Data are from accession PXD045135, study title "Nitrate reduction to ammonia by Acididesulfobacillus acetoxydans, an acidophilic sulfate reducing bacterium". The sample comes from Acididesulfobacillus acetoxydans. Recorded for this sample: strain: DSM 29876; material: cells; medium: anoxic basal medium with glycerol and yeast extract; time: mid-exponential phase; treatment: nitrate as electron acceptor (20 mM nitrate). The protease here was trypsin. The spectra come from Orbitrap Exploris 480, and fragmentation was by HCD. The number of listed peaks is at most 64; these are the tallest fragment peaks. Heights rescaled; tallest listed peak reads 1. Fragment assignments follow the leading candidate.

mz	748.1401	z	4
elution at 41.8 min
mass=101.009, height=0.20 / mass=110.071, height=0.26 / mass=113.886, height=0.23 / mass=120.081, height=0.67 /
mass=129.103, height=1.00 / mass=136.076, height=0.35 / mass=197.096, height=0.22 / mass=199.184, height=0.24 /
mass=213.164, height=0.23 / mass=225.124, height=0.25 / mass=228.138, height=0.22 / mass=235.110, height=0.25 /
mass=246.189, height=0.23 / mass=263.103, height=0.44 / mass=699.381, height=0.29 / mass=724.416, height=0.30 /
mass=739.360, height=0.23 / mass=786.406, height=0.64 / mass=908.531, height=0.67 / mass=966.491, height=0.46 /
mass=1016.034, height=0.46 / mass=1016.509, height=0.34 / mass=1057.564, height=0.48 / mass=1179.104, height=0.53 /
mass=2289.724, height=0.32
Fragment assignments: y16++ 966.491, y20++ 1179.104, y20+++ 786.406, b2+ +FD 263.103, y1-H2O+ 129.103, a2+ 235.110, imm. F 120.081
Peptide: FDVSALPTQVAGEVKDFQPENWLDRK
Confidence: toss-up
Neutral mass: 2988.531 Da